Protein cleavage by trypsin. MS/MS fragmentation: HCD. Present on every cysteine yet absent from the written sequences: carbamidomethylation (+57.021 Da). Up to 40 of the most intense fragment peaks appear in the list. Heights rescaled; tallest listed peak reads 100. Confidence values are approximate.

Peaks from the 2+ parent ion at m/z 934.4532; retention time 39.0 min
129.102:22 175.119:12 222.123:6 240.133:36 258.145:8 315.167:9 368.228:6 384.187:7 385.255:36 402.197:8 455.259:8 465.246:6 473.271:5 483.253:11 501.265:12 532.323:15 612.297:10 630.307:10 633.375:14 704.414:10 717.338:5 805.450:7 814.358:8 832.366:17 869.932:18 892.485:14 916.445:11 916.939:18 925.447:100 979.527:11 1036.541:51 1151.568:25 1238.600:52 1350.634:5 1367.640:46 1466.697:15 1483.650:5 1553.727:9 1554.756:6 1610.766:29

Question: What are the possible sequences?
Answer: EKGSVESN[Deamidated]GSSTATFPLR, 0.99

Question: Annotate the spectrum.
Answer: 175.119: y_1 | 385.255: y_3 | 532.323: y_4 | 633.375: y_5 | 704.414: y_6 | 805.450: y_7 | 892.485: y_8 | 979.527: y_9 | 1036.541: y_10 | 1151.568: y_11 | 1238.600: y_12 | 1367.640: y_13 | 1466.697: y_14 | 1553.727: y_15 | 1610.766: y_16 | 869.932: y_17++ | 258.145: b_2 | 315.167: b_3 | 402.197: b_4 | 501.265: b_5 | 630.307: b_6 | 717.338: b_7 | 832.366: b_8 | 1483.650: b_15 | 368.228: y_3-NH3 | 240.133: b_2-H2O | 384.187: b_4-H2O | 483.253: b_5-H2O | 612.297: b_6-H2O | 814.358: b_8-H2O | 473.271: a_5 | 925.447: precursor-H2O++

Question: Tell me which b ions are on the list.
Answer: b2, b3, b4, b5, b6, b7, b8 and b15.

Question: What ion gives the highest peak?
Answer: m/z 925.447 is due to precursor-H2O++, that is, the whole peptide after loss of water.